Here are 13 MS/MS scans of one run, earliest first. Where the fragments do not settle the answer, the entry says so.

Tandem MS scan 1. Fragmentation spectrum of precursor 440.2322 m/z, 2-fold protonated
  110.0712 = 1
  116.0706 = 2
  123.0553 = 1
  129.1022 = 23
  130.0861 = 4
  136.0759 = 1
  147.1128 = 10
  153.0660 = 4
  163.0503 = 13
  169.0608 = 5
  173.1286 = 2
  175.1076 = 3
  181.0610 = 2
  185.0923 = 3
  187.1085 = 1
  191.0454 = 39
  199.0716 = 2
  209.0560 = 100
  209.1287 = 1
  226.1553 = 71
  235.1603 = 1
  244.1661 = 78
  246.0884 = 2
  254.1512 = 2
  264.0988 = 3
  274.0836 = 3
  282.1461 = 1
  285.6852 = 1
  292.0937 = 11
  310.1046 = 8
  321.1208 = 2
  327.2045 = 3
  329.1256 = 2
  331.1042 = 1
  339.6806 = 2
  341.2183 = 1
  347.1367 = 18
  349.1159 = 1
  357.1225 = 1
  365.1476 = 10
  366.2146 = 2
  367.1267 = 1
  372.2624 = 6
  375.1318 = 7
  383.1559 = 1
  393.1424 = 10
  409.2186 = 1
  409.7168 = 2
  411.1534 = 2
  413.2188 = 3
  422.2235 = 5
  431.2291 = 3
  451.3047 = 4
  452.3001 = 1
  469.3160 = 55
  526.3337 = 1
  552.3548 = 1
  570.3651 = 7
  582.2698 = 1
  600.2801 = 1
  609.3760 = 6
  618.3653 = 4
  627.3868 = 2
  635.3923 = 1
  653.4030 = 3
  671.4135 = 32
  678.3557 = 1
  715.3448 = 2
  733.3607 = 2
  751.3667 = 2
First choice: EGTTPKPK plus a sodium ion in place of a proton (+21.982 Da), site not determined
Assignment confidence: 90%
Next best: none found
Peak assignments:
129.1022  y1-H2O
130.0861  y1-NH3
147.1128  y1
181.0610  a2
191.0454  b2-H2O
209.0560  b2
226.1553  y2-H2O
235.1603  y4++
244.1661  y2
285.6852  y5++
292.0937  b3-H2O
310.1046  b3
327.2045  y6-H2O++
372.2624  y3
383.1559  a4
393.1424  b4-H2O
411.1534  b4
431.2291  precursor-H2O++
451.3047  y4-H2O
469.3160  y4
552.3548  y5-H2O
570.3651  y5
653.4030  y6-H2O
671.4135  y6
715.3448  b7-H2O
733.3607  b7

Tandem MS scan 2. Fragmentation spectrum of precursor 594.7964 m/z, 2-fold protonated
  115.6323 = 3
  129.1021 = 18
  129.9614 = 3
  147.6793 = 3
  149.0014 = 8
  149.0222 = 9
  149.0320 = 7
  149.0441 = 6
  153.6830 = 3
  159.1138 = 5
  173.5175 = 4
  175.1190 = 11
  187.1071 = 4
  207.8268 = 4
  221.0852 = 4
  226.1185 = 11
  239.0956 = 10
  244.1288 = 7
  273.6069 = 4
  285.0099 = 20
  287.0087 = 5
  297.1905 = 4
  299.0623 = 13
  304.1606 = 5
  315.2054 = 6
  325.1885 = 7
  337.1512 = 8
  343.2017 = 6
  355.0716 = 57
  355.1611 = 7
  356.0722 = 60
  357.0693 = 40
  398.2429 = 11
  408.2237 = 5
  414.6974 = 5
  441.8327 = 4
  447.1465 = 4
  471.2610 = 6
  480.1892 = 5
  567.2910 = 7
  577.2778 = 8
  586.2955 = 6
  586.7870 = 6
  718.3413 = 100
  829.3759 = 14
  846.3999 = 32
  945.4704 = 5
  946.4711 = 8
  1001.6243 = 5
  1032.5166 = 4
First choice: KS[Formyl]VQPTSEER
Assignment confidence: 75%
Next best: [Formyl]-KSVQPTSEER (10%); K[Formyl]SVQPTSEER (5%)
The doubt is over which residue is modified.
Peak assignments (top candidate):
175.1190  y1
226.1185  b2-H2O
244.1288  b2
304.1606  y2
315.2054  a3
325.1885  b3-H2O
343.2017  b3
414.6974  y7-H2O++
471.2610  b4
586.2955  precursor-NH3++
718.3413  y6
829.3759  y7-NH3
846.3999  y7
945.4704  y8

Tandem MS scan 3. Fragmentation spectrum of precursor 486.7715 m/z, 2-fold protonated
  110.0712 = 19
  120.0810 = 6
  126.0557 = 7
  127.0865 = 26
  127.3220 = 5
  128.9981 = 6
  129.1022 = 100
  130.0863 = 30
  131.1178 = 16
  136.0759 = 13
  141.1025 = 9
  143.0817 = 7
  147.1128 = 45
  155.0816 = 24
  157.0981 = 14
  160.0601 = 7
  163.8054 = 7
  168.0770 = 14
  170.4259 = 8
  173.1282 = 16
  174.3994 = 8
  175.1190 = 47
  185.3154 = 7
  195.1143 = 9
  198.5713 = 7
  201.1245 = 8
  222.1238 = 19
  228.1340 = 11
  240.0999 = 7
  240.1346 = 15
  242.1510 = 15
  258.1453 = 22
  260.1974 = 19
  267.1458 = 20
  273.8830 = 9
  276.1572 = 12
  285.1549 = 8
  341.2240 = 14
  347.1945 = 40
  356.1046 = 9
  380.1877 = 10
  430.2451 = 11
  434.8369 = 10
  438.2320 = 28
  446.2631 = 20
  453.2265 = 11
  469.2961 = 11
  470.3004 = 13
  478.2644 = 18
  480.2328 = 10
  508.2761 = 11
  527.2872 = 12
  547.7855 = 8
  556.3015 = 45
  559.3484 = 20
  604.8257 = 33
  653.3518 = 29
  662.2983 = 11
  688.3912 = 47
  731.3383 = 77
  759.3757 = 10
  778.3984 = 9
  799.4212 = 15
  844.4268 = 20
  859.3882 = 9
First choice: [Formyl]-KQEIVAEK
Assignment confidence: 90%
Next best: none found
Peak assignments:
129.1022  a1
130.0863  y1-NH3
147.1128  y1
157.0981  b1
258.1453  y2-H2O
267.1458  b2-H2O
276.1572  y2
285.1549  b2
347.1945  y3
446.2631  y4
478.2644  precursor-NH3++
527.2872  b4
559.3484  y5
688.3912  y6
799.4212  y7-NH3

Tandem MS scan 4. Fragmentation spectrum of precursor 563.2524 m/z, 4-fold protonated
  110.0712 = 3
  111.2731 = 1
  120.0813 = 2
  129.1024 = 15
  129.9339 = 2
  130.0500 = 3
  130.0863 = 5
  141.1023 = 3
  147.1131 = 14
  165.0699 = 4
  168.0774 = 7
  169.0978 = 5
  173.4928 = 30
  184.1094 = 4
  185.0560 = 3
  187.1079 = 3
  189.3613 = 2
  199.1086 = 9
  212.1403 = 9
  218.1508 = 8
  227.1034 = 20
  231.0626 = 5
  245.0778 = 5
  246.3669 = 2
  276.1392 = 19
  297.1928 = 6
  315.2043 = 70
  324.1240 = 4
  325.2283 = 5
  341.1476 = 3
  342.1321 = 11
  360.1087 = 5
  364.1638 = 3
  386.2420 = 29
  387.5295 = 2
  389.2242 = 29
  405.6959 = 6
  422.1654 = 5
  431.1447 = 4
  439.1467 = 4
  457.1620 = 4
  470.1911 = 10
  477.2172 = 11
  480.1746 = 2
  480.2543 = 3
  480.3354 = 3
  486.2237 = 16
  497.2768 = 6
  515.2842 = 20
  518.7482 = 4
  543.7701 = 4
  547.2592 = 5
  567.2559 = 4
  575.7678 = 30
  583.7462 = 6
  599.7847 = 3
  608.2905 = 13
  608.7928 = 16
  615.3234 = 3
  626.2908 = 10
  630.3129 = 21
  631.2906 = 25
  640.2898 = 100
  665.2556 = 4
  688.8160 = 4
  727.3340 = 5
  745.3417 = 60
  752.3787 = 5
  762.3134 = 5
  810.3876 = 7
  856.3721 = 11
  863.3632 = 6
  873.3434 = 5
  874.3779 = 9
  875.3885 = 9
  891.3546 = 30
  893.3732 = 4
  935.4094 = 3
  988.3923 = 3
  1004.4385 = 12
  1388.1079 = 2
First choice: unknown

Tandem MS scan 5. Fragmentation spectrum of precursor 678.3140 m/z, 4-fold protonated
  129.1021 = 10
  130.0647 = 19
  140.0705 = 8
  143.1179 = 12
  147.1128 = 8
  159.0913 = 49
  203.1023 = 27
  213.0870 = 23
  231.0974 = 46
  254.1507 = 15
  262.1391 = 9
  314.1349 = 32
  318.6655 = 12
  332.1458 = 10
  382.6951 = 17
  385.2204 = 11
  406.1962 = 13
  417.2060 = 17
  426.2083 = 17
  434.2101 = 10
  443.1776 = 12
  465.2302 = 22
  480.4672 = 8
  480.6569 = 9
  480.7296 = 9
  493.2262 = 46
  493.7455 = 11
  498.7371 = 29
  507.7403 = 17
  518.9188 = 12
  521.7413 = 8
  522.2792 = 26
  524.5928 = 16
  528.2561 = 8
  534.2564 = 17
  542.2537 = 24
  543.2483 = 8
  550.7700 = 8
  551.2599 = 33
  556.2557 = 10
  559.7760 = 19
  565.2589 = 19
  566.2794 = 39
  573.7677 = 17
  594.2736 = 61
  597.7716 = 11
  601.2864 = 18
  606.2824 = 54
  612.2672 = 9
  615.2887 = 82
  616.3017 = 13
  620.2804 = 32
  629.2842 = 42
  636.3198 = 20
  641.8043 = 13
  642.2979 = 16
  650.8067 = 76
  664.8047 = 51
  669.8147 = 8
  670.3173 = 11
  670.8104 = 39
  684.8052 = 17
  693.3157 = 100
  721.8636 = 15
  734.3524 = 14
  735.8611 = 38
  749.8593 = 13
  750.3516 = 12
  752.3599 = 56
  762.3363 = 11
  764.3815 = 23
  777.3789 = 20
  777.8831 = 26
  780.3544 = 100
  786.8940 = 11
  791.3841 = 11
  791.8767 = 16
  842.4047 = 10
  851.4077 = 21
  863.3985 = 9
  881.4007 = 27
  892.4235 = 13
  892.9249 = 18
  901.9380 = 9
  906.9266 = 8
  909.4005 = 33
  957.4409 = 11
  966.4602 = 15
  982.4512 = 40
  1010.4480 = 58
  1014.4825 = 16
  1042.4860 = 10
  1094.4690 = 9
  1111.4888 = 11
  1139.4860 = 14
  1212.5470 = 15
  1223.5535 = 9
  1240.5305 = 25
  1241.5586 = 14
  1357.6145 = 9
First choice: RVEHNQSYSQAGITETEWTSGSS[Formyl]K
Assignment confidence: 55%
Next best: RVEHNQSYS[Formyl]QAGITETEWTSGSSK (15%); RVEHNQSYSQAGITETEWTSGS[Formyl]SK (10%)
The doubt is over which residue is modified.
Peak assignments (top candidate):
129.1021  y1-H2O
147.1128  y1
159.0913  imm(W)
203.1023  int. TE-CO
213.0870  int. TE-H2O
231.0974  int. TE
262.1391  y2
318.6655  b5++
332.1458  y3-NH3
382.6951  b6++
385.2204  b3
406.1962  y4
417.2060  b7-H2O++
426.2083  b7++
434.2101  b11+++
493.2262  y5
498.7371  b8-H2O++
507.7403  b8++
522.2792  b4
524.5928  b14+++
542.2537  b9-H2O++
551.2599  b9++
594.2736  y6
601.2864  b16+++
606.2824  b10-H2O++
612.2672  y11-NH3++
615.2887  b10++
636.3198  b5
641.8043  b11-H2O++
642.2979  b11-NH3++
650.8067  b11++
670.3173  b12-H2O++
670.8104  b12-NH3++
735.8611  b13++
762.3363  y7-H2O
764.3815  b6
777.3789  b14-H2O++
777.8831  b14-NH3++
780.3544  y7
842.4047  b15-NH3++
851.4077  b7
892.4235  b16-H2O++
892.9249  b16-NH3++
909.4005  y8
957.4409  b17-NH3++
1010.4480  y9
1014.4825  b8
1139.4860  y10
1212.5470  b10-NH3
1240.5305  y11
1357.6145  b12

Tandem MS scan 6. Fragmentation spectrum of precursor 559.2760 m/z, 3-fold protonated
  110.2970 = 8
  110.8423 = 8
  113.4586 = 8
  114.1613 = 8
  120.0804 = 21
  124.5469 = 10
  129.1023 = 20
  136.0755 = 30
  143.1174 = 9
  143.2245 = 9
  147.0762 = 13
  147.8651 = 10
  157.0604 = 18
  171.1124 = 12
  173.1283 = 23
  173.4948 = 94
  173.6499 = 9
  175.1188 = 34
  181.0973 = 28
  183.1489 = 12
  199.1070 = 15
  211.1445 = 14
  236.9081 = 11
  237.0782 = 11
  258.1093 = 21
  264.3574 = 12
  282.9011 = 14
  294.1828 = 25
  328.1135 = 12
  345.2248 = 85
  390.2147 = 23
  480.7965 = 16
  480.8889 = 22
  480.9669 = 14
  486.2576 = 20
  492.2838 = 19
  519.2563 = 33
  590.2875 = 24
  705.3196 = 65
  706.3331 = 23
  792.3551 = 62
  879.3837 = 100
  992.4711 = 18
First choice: SSTPLPTISSS[Formyl]AENTR
Assignment confidence: 90%
Next best: none found
Peak assignments:
147.0762  a2
157.0604  b2-H2O
171.1124  int. TP-CO
175.1188  y1
181.0973  int. TP-H2O
183.1489  int. PL-CO
199.1070  int. TP
211.1445  int. PL
258.1093  b3-H2O
390.2147  y3
486.2576  b5
519.2563  y4
590.2875  y5
705.3196  y6
792.3551  y7
879.3837  y8
992.4711  y9

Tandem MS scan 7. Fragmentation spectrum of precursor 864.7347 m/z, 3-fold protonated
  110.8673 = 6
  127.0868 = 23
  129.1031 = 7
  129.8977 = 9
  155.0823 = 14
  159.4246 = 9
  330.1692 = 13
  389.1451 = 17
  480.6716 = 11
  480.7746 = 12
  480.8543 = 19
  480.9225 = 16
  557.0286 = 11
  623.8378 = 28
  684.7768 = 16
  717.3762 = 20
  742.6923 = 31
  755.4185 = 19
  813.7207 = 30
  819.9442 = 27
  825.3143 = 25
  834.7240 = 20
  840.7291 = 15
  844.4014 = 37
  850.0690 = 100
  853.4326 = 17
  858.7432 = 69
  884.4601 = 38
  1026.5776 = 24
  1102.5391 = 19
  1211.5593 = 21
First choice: GPPDFSSDEEREPTPVLGSGAAAAGR plus a sodium ion in place of a proton (+21.982 Da), site not determined
Assignment confidence: 40%
Next best: none found
Peak assignments:
127.0868  a2
155.0823  b2
389.1451  b4
684.7768  b12++
717.3762  y9
755.4185  y16++
819.9442  y17++
825.3143  b8
858.7432  precursor-H2O+++
884.4601  y18++
1026.5776  y12
1102.5391  y22++

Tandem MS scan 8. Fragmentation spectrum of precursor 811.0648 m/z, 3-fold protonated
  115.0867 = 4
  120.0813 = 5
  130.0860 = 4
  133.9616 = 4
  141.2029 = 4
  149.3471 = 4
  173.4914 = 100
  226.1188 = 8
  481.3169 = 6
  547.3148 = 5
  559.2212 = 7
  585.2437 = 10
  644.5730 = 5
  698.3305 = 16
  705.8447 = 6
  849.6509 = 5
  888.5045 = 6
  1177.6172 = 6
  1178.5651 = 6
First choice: unidentified

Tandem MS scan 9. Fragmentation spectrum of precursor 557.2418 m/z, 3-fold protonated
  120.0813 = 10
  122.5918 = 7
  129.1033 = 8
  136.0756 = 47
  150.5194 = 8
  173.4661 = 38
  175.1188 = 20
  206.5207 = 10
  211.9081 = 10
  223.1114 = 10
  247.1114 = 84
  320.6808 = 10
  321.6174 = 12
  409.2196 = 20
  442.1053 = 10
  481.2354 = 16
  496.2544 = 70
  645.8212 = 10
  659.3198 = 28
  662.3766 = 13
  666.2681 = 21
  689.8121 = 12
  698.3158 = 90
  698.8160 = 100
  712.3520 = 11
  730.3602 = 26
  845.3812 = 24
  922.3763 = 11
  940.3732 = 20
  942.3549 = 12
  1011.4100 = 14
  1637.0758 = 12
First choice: C[Carboxymethyl]LSEQIADAYSSFR + a sodium ion in place of a proton (+21.982 Da) (site open)
Assignment confidence: 90%
Next best: none found
Peak assignments:
120.0813  imm(F)
136.0756  imm(Y)
175.1188  y1
247.1114  a2
409.2196  y3
496.2544  y4
659.3198  y5
698.3158  y12++
698.8160  y12++ iso1
712.3520  y6-H2O
730.3602  y6
845.3812  y7
922.3763  b8-H2O
940.3732  b8
1011.4100  b9

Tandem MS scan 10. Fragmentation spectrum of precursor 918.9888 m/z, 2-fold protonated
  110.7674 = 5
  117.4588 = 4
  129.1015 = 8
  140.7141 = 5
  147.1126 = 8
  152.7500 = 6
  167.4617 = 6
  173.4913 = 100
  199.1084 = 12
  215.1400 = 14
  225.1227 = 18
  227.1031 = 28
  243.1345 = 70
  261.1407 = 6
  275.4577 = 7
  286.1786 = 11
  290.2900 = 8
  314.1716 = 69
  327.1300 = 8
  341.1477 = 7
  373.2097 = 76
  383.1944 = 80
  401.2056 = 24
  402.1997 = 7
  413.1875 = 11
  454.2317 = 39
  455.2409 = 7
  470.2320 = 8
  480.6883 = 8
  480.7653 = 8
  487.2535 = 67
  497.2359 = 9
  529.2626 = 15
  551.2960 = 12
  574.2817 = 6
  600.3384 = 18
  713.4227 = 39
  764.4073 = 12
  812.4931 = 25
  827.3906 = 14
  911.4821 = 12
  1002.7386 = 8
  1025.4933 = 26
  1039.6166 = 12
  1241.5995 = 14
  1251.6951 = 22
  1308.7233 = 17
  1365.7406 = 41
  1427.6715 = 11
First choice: [Formyl]-TLASAGGPDNLVLLNPEK
Assignment confidence: 85%
Next best: none found
Peak assignments:
129.1015  y1-H2O
147.1126  y1
199.1084  int. PE-CO
215.1400  a2
225.1227  b2-H2O
227.1031  int. PE
243.1345  b2
286.1786  a3
314.1716  b3
327.1300  int. PDN
341.1477  int. NPE
373.2097  y3
383.1944  b4-H2O
401.2056  b4
454.2317  b5-H2O
487.2535  y4
529.2626  b6
600.3384  y5
713.4227  y6
812.4931  y7
1025.4933  b11
1039.6166  y9
1251.6951  y11
1308.7233  y12
1365.7406  y13

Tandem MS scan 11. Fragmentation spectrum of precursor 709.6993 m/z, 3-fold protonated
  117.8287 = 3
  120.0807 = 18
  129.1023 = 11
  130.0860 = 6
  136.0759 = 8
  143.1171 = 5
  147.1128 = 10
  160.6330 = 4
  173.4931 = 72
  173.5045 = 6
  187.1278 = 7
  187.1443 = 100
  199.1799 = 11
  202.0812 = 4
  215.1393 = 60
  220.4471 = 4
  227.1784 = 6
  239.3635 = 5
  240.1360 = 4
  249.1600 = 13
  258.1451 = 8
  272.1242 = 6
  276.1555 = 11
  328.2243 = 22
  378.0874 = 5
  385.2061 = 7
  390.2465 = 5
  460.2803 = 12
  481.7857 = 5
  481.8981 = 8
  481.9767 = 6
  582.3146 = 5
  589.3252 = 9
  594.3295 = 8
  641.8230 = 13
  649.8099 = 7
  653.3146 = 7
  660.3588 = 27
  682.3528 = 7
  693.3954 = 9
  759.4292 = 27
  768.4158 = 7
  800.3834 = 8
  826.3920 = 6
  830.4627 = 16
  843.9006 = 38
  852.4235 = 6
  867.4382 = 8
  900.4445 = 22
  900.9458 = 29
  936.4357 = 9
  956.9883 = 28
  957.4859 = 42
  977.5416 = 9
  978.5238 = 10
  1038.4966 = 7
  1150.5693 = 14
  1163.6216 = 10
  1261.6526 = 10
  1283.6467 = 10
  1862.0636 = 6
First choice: TILLSTTDPADFAVAEALEK and a sodium ion in place of a proton (+21.982 Da), position not fixed by the fragments
Assignment confidence: 90%
Next best: none found
Peak assignments:
120.0807  imm(F)
129.1023  y1-H2O
130.0860  y1-NH3
147.1128  y1
187.1443  a2
199.1799  int. IL-CO
215.1393  b2
227.1784  int. IL
258.1451  y2-H2O
272.1242  int. AEA
276.1555  y2
328.2243  b3
460.2803  y4
589.3252  y5
641.8230  y12++
660.3588  y6
759.4292  y7
800.3834  y15++
830.4627  y8
843.9006  y16++
900.4445  y17++
900.9458  y17++ iso1
956.9883  y18++
957.4859  y18++ iso1
977.5416  y9
1150.5693  b11

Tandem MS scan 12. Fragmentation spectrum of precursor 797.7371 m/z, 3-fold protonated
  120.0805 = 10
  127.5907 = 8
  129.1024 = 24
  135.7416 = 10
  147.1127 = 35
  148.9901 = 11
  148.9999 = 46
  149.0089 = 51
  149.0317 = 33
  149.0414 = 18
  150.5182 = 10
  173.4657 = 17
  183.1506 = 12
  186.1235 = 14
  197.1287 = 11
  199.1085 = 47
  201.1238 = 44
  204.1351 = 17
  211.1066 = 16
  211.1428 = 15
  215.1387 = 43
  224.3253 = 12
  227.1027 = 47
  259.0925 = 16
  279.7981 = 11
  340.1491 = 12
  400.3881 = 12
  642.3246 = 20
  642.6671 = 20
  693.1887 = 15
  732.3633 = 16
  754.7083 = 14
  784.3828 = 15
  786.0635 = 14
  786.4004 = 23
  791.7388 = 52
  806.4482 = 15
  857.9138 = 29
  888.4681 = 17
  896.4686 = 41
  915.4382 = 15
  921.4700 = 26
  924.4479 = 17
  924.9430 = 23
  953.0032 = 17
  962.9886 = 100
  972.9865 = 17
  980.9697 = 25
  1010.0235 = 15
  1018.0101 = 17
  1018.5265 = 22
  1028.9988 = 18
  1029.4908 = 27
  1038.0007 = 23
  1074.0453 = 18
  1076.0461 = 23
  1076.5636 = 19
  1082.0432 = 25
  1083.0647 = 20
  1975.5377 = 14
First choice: EVEEISLLQPQVEESVLNLGK + a calcium ion in place of two protons (+37.947 Da) (site open)
Assignment confidence: 40%
Next best: none found
Peak assignments:
129.1024  y1-H2O
147.1127  y1
186.1235  y2-H2O
201.1238  a2
204.1351  y2
211.1066  b2-H2O
340.1491  b3-H2O
791.7388  precursor-H2O+++
896.4686  y16++
953.0032  y17++
1082.0432  y19++

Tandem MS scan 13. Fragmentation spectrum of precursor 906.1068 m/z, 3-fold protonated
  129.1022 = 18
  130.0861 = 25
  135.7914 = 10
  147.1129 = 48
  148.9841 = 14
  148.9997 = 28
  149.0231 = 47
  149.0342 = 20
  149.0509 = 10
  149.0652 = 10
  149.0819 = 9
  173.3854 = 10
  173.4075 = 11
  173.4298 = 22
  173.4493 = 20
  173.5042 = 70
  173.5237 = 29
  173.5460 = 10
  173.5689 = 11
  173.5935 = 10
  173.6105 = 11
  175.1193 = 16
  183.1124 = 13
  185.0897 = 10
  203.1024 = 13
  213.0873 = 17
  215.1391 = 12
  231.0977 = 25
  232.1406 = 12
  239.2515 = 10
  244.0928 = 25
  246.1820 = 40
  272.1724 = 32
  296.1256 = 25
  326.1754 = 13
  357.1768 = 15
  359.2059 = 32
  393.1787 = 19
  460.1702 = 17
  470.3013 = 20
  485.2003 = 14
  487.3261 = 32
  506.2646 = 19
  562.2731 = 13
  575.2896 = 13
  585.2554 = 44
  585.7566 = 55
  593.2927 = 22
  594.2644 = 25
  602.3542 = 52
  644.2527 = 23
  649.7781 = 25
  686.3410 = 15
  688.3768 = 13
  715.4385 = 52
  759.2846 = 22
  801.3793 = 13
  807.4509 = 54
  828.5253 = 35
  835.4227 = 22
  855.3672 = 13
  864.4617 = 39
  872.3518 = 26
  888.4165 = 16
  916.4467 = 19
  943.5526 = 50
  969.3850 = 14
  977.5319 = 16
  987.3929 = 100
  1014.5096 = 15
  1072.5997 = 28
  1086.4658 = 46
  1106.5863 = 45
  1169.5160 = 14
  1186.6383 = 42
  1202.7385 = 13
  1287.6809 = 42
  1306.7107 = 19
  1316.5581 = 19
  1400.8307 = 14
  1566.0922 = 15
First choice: [Formyl]-QEDKDDLDVTELTNEDLLDQLVK
Assignment confidence: 70%
Next best: none found
Peak assignments:
129.1022  y1-H2O
130.0861  y1-NH3
147.1129  y1
203.1024  int. TE-CO
213.0873  int. TE-H2O
215.1391  int. LT
231.0977  int. TE
244.0928  int. NE
246.1820  y2
357.1768  int. LDQ
460.1702  int. TNED
470.3013  y4-NH3
485.2003  b8-H2O++
487.3261  y4
585.2554  b10-H2O++
585.7566  b10-H2O++ iso1
594.2644  b10++
602.3542  y5
644.2527  b5
649.7781  b11-H2O++
715.4385  y6
759.2846  b6
828.5253  y7
943.5526  y8
969.3850  b8-H2O
987.3929  b8
1072.5997  y9
1086.4658  b9
1169.5160  b10-H2O
1186.6383  y10
1287.6809  y11
1316.5581  b11

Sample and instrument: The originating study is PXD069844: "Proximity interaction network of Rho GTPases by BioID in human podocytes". Sample source (organism): Homo sapiens. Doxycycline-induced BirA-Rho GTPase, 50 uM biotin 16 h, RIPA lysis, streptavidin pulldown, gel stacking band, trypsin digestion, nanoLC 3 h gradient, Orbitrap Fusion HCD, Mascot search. Recorded for this sample: material: immortalized podocytes, streptavidin pulldown; treatment: BioID bait Rac1; genotype: nucleotide-free mutant. Protease: trypsin. The mass spectrometer was Orbitrap Fusion.